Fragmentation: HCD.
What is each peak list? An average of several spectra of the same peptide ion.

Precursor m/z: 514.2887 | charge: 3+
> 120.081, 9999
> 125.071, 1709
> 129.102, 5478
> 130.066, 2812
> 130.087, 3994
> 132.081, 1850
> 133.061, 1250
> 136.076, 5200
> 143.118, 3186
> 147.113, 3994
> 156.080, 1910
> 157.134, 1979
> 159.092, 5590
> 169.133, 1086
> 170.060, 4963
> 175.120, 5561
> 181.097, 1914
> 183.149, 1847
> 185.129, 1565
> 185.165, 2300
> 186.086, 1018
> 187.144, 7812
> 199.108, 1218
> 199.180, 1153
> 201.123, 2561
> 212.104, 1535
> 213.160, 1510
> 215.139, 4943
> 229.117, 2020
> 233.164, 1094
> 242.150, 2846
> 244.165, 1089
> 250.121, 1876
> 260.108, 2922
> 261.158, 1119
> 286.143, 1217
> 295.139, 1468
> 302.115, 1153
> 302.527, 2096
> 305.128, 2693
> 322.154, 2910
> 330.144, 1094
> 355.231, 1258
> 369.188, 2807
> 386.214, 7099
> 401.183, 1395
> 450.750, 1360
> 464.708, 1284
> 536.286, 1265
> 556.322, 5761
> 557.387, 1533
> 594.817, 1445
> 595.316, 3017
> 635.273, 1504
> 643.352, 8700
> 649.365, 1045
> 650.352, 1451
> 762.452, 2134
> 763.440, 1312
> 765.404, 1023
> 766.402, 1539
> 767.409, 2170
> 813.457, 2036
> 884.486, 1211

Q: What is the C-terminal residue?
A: It is arginine (R).

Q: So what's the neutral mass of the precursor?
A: 1539.844 Da. Working: subtract the proton mass 1.00728 from the m/z, then multiply by 3.

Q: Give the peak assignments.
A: y1 at 175.12, y3 at 386.21, y5 at 556.32, y6 at 643.35, y8 at 813.46, y9 at 884.49, b2 at 215.14, y3-NH3 at 369.19, b8-H2O at 767.41, a2 at 187.14, internal AGI at 242.15, internal MAG at 260.11, internal PTM at 330.14, internal PTMA at 401.18

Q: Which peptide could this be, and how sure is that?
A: TLLPTMAGISGLPNR [very strong]

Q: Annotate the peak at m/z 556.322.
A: You are looking at y5 at m/z 556.322, which corresponds to the last 5 residues (GLPNR), charge 1+.

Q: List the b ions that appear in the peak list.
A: b2.